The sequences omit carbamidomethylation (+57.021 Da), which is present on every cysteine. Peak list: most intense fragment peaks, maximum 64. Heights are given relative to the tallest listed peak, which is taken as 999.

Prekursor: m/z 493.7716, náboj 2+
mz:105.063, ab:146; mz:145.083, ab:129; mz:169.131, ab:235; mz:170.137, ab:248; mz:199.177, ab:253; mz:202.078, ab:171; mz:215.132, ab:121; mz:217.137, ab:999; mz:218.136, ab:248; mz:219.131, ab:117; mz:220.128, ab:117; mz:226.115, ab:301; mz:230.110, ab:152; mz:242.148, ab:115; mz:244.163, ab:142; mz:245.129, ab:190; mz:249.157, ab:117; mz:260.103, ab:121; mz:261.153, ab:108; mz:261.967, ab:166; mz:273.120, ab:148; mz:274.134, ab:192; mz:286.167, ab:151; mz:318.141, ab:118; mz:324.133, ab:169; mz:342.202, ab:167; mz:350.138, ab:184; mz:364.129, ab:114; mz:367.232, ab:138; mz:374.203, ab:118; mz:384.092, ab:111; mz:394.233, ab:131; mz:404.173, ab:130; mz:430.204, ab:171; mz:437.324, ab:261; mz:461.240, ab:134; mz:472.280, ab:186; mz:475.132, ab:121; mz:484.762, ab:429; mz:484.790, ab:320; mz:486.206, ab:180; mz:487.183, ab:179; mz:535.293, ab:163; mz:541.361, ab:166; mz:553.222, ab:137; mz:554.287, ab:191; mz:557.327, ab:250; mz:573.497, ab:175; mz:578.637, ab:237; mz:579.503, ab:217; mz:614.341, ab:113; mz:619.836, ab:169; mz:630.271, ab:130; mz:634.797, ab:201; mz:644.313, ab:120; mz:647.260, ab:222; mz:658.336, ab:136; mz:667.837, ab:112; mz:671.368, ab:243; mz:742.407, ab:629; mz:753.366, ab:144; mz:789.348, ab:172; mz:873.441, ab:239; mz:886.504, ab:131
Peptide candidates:
1) LMANPEALK (confidence 0.98)
Formula: C43H75N11O13S; Bonds covered: 4 of 8; Protein: Guanylate-binding protein 1 (GBP1, P32455); Measured neutral mass: 985.529 Da; Residues the ladder does not order: P5-K9
Peak identities: 217.137 a2; 245.129 b2; 430.204 b4; 484.762 precursor-H2O 2+; 557.327 y5; 671.368 y6; 742.407 y7; 873.441 y8

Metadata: organism=Homo sapiens. Sample conditions: strain: HepaRG; material: differentiated HepaRG cells; genotype: vector control. The peptides come from proteins digested with trypsin. Data acquired on 6550 iFunnel Q-TOF LC/MS.